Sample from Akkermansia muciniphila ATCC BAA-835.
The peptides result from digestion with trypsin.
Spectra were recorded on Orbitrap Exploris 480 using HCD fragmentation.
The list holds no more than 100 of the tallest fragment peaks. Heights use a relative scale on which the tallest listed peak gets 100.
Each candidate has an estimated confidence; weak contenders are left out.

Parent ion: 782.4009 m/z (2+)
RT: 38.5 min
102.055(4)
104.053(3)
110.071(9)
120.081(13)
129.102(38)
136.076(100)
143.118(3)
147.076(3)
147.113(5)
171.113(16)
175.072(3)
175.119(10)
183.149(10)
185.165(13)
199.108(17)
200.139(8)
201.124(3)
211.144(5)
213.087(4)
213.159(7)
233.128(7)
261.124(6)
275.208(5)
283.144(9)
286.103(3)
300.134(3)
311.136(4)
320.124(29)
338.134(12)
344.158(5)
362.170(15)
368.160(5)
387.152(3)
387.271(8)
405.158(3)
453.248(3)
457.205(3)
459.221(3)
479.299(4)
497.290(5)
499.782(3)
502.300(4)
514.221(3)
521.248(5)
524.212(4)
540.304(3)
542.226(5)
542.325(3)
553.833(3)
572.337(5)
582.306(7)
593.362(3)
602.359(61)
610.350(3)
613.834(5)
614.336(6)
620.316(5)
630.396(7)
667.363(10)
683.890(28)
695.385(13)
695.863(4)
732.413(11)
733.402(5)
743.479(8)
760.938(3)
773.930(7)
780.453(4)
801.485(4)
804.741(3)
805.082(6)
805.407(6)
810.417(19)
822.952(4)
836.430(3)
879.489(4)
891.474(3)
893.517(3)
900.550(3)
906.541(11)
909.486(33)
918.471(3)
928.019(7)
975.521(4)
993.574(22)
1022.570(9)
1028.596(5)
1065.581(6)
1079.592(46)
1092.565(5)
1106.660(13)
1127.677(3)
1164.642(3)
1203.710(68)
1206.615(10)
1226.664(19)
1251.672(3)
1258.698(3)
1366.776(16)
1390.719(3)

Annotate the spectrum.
[(120.081, "imm F"), (129.102, "y1-18"), (136.076, "imm Y"), (147.076, "a2"), (147.113, "y1"), (175.072, "b2"), (275.208, "y2"), (320.124, "b3-18"), (338.134, "b3"), (368.160, "internal YFG"), (479.299, "y4"), (524.212, "b5-18"), (540.304, "y10(2+)"), (542.226, "b5"), (582.306, "y5"), (613.834, "y11(2+)"), (614.336, "y11(2+) isotope"), (695.385, "y6"), (810.417, "y7"), (891.474, "y8-18"), (909.486, "y8"), (1022.570, "y9"), (1079.592, "y10"), (1226.664, "y11")]

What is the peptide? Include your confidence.
SSYFGIVDLCGFKK
Chance of being right: 99%
Could also be: none in contention
Probable co-eluting peptide: TPYPLSYLKDVIR (2+, m/z 782.94): y1 175.119, b2 199.108, b3 362.170, y3 387.271, b4 459.221, y4 502.300, y5 630.396, y6 743.479, y7 906.541, y8 993.574, y9 1106.660, y10 1203.710, y11 1366.776